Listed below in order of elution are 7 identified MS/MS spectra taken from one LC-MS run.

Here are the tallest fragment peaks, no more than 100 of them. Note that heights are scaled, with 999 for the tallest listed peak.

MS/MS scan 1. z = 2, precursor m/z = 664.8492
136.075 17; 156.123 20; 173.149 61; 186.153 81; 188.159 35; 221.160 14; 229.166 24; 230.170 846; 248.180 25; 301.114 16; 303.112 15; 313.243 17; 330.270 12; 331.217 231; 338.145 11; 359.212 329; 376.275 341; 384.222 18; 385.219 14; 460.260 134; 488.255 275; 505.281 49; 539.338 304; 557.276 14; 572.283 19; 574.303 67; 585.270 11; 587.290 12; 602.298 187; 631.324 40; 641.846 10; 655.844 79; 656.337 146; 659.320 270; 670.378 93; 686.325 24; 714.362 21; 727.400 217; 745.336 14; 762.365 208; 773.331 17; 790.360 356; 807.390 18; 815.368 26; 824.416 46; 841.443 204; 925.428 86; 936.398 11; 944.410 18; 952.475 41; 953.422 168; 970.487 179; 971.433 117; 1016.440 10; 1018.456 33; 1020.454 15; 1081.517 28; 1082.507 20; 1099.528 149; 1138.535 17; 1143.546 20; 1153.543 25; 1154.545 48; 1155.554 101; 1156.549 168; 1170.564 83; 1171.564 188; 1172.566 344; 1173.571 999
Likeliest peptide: [+229.1629]-EENGMYK[+229.1629]
Confidence in the match: very strong
Interpreted peaks:
y1: 376.275
y2: 539.338
y3: 670.378
y4: 727.400
y5: 841.443
y6: 970.487
b1: 359.212
b2: 488.255
b3: 602.298
b4: 659.320
b5: 790.360
b6: 953.422
y5-NH3: 824.416
y6-H2O: 952.475
b3-NH3: 585.270
b5-NH3: 773.331
b6-NH3: 936.398
a1: 331.217
a2: 460.260
a3: 574.303
a4: 631.324
a5: 762.365
a6: 925.428
parent-H2O++: 655.844
parent-NH3++: 656.337
ENG internal: 301.114
NGM internal: 303.112
imm(Y): 136.075
cleaved tag: 230.170

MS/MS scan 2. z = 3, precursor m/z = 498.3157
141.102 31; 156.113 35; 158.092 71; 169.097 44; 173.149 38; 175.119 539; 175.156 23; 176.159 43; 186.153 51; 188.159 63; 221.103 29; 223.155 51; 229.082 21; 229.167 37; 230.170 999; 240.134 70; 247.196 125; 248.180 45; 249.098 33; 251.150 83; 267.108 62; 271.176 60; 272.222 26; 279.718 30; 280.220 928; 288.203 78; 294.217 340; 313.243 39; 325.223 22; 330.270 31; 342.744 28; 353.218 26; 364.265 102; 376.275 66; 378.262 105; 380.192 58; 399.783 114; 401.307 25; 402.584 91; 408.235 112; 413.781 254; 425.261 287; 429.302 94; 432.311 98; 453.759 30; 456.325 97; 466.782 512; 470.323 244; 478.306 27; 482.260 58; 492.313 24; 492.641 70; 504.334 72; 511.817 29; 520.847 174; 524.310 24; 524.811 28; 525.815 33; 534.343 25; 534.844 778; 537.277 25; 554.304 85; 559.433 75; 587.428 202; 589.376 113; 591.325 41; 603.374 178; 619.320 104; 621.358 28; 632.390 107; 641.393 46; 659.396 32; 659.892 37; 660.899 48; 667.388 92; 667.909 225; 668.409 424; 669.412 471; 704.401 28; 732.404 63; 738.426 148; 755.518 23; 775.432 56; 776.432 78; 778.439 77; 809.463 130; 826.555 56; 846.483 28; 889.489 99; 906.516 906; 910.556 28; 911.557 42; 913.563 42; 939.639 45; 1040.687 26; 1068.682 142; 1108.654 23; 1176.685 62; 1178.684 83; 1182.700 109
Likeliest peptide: [+229.1629]-K[+229.1629]PAALEHLR
Confidence in the match: very strong
Interpreted peaks:
y1: 175.119
y2: 288.203
y3: 425.261
y4: 554.304
y5: 667.388
y6: 738.426
y7: 809.463
y8: 906.516
y8++: 453.759
b1: 587.428
b1++: 294.217
b2++: 342.744
b3: 755.518
b3++: 378.262
b4: 826.555
b4++: 413.781
b5: 939.639
b5++: 470.323
b6: 1068.682
b6++: 534.844
b7++: 603.374
y1-NH3: 158.092
y2-NH3: 271.176
y3-NH3: 408.235
y4-NH3: 537.277
y8-NH3: 889.489
a1: 559.433
a6: 1040.687
parent-H2O+++: 492.313
parent-NH3+++: 492.641
PA-CO internal: 141.102
PA internal: 169.097
HL-CO internal: 223.155
PAA internal: 240.134
EH-H2O internal: 249.098
HL internal: 251.150
EH internal: 267.108
PAAL internal: 353.218
LEH internal: 380.192
PAALE internal: 482.260
PAALEH internal: 619.320
cleaved tag: 230.170

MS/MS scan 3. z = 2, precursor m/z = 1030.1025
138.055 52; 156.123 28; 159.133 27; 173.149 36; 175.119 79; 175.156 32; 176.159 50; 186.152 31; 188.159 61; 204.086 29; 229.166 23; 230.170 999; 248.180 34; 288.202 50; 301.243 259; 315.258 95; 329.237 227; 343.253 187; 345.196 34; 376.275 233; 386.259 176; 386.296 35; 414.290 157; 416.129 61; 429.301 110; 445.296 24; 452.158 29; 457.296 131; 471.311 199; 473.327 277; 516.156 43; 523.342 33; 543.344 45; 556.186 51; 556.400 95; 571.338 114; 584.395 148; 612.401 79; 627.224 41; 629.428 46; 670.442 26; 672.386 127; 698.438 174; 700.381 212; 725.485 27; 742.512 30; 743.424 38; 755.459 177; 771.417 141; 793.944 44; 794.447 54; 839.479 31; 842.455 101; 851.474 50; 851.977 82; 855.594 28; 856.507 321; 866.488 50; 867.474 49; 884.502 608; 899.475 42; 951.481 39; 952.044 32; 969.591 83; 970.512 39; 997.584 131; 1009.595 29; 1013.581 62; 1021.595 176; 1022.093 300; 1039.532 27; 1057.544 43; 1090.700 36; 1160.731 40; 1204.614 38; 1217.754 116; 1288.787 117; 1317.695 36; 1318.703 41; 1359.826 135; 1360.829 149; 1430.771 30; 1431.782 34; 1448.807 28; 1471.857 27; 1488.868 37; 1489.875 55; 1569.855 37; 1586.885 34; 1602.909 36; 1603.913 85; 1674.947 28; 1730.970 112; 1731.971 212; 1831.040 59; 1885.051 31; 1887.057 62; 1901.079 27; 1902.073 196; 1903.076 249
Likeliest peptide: [+229.1629]-VGANEAAGASFLIRPK[+229.1629]
Confidence in the match: very strong
Interpreted peaks:
y1: 376.275
y2: 473.327
y3: 629.428
y4: 742.512
y5: 855.594
y8: 1160.731
y9: 1217.754
y10: 1288.787
y11: 1359.826
y12: 1488.868
y13: 1602.909
y15: 1730.970
b1: 329.237
b2: 386.259
b3: 457.296
b4: 571.338
b5: 700.381
b6: 771.417
b7: 842.455
b8: 899.475
b9: 970.512
b10: 1057.544
b11: 1204.614
b12: 1317.695
b13: 1430.771
b14: 1586.885
b14++: 793.944
y3-NH3: 612.401
y4-NH3: 725.485
b10-H2O: 1039.532
b14-NH3: 1569.855
a1: 301.243
a3: 429.301
a4: 543.344
a5: 672.386
a6: 743.424
parent-NH3++: 1021.595
cleaved tag: 230.170
b14++ isotope: 794.447
parent-NH3++ isotope: 1022.093
b12 isotope: 1318.703
y11 isotope: 1360.829
b13 isotope: 1431.782
y12 isotope: 1489.875
y15 isotope: 1731.971

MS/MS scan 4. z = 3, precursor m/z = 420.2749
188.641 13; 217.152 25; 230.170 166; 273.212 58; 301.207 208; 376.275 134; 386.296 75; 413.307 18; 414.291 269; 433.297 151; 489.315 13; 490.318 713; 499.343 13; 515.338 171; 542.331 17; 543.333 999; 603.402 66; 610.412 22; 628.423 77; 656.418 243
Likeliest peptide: [+229.1629]-AIELLGGK[+229.1629]
Confidence in the match: very strong
Interpreted peaks:
y1: 376.275
y1++: 188.641
y2: 433.297
y2++: 217.152
y3: 490.318
y4: 603.402
b1: 301.207
b2: 414.291
b3: 543.333
b4: 656.418
a1: 273.212
a2: 386.296
a3: 515.338
a4: 628.423
cleaved tag: 230.170

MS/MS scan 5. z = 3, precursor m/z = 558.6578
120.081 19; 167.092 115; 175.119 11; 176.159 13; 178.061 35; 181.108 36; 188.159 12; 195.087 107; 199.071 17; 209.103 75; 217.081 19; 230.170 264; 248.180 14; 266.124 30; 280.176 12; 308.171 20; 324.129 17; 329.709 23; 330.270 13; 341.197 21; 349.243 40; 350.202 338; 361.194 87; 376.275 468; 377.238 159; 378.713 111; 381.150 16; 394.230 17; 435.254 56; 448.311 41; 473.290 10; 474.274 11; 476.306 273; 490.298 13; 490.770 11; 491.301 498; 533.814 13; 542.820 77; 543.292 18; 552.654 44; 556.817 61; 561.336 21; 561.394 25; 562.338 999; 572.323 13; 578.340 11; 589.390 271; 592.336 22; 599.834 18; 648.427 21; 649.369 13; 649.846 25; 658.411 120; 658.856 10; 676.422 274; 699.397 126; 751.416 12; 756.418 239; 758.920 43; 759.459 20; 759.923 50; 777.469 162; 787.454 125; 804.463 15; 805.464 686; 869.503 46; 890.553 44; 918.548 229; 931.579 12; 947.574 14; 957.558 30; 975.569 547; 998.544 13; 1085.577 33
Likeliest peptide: [+229.1629]-FVLSELGHADK[+229.1629]
Confidence in the match: very strong
Interpreted peaks:
y1: 376.275
y2: 491.301
y3: 562.338
y4: 699.397
y4++: 350.202
y5: 756.418
y5++: 378.713
y6: 869.503
y6++: 435.254
y7: 998.544
y8: 1085.577
y8++: 543.292
y9++: 599.834
y10++: 649.369
b1: 377.238
b2: 476.306
b3: 589.390
b4: 676.422
b5: 805.464
b6: 918.548
b7: 975.569
b8++: 556.817
b9++: 592.336
b10++: 649.846
y2-H2O: 473.290
y2-NH3: 474.274
y4-H2O++: 341.197
y7-H2O++: 490.770
b4-H2O: 658.411
b5-H2O: 787.454
b7-H2O: 957.558
a1: 349.243
a2: 448.311
a3: 561.394
a4: 648.427
a5: 777.469
a6: 890.553
a7: 947.574
parent-H2O+++: 552.654
GH-CO internal: 167.092
HA-CO internal: 181.108
GH internal: 195.087
SE-H2O internal: 199.071
HA internal: 209.103
SE internal: 217.081
GHA internal: 266.124
LGH internal: 308.171
HAD internal: 324.129
GHAD internal: 381.150
imm(F): 120.081
cleaved tag: 230.170

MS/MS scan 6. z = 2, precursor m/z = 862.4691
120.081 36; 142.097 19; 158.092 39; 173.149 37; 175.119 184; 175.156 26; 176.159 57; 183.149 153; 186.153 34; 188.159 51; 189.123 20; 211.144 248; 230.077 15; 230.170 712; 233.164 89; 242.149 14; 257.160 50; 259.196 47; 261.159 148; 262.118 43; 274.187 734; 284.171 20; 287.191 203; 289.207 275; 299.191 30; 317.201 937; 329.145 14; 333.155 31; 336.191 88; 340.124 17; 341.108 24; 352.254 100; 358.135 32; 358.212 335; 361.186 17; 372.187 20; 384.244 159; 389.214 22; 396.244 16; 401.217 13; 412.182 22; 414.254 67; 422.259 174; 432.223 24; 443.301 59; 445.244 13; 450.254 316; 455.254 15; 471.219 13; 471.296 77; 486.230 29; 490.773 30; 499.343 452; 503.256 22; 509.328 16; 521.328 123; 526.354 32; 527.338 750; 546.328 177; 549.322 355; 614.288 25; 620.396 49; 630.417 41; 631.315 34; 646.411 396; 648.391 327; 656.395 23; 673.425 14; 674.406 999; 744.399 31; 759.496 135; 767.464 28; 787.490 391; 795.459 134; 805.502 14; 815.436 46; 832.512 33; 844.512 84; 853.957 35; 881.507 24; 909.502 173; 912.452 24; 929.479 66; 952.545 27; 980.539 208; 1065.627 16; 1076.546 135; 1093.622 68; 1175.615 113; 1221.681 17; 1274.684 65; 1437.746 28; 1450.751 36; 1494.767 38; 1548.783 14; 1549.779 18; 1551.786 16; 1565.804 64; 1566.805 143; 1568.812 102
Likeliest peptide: [+229.1629]-GYVVFNAIQNDVR
Confidence in the match: very strong
Interpreted peaks:
y1: 175.119
y2: 274.187
y3: 389.214
y4: 503.256
y5: 631.315
y6: 744.399
y7: 815.436
y8: 929.479
y9: 1076.546
y10: 1175.615
y11: 1274.684
y12: 1437.746
b1: 287.191
b2: 450.254
b3: 549.322
b4: 648.391
b5: 795.459
b6: 909.502
b7: 980.539
b8: 1093.622
b9: 1221.681
b11: 1450.751
y1-NH3: 158.092
y2-NH3: 257.160
y3-NH3: 372.187
y4-NH3: 486.230
y5-NH3: 614.288
y8-NH3: 912.452
a1: 259.196
a2: 422.259
a3: 521.328
a4: 620.396
a5: 767.464
a6: 881.507
a7: 952.545
a8: 1065.627
parent-NH3++: 853.957
NDV internal: 329.145
FNA internal: 333.155
QND internal: 358.135
VFN internal: 361.186
VFNA internal: 432.223
IQND internal: 471.219
imm(F): 120.081
cleaved tag: 230.170

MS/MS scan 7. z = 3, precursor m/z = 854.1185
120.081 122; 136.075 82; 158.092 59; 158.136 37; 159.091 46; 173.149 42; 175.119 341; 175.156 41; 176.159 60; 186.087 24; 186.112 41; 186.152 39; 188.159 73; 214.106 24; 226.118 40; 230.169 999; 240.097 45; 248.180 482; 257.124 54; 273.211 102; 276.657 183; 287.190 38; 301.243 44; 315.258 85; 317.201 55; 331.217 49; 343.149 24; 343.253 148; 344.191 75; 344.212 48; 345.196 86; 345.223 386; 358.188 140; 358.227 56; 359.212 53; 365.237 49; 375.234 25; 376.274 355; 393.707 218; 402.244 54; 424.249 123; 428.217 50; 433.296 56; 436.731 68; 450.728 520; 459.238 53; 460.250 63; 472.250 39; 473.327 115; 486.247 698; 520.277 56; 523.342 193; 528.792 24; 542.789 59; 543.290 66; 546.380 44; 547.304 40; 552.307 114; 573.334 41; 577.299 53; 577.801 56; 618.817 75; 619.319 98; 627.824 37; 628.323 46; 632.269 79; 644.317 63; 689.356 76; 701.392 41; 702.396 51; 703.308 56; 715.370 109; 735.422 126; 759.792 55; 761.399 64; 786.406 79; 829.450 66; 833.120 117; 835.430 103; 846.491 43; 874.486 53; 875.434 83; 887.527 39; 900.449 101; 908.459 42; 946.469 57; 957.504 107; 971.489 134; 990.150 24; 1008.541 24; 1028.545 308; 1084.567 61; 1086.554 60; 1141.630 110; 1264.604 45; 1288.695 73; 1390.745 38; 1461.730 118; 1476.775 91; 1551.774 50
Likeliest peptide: [+229.1629]-GHQYANALSTFIAQQQIDGLR
Confidence in the match: very strong
Interpreted peaks:
y1: 175.119
y3: 345.223
y4: 460.250
y5: 573.334
y6: 701.392
y7: 829.450
y8: 957.504
y9: 1028.545
y10: 1141.630
y11: 1288.695
y13: 1476.775
b1: 287.190
b2: 424.249
b3: 552.307
b3++: 276.657
b4: 715.370
b4++: 358.188
b5: 786.406
b5++: 393.707
b6: 900.449
b6++: 450.728
b7: 971.489
b7++: 486.247
b8: 1084.567
b8++: 542.789
y1-NH3: 158.092
b9-H2O++: 577.299
b10-H2O++: 627.824
AN internal: 186.087
QQ internal: 257.124
imm(F): 120.081
imm(Y): 136.075
cleaved tag: 230.169
b8++ isotope: 543.290
b9-H2O++ isotope: 577.801
b10-H2O++ isotope: 628.323

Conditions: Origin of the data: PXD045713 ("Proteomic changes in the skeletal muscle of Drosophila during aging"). The origin of the sample is Drosophila melanogaster. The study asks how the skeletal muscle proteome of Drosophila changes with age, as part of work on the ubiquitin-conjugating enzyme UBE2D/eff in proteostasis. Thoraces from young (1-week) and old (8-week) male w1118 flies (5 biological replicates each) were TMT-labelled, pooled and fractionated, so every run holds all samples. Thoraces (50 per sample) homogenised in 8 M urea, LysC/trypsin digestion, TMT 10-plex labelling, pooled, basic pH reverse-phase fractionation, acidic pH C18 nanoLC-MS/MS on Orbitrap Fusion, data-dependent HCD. The sample: run type: fraction series; strain: w1118; material: thorax (skeletal muscle), male; mixed conditions: age 1 week and 8 weeks; fraction: 4. The digest was prepared with trypsin. Fragment spectra were generated by HCD and measured on Orbitrap Fusion.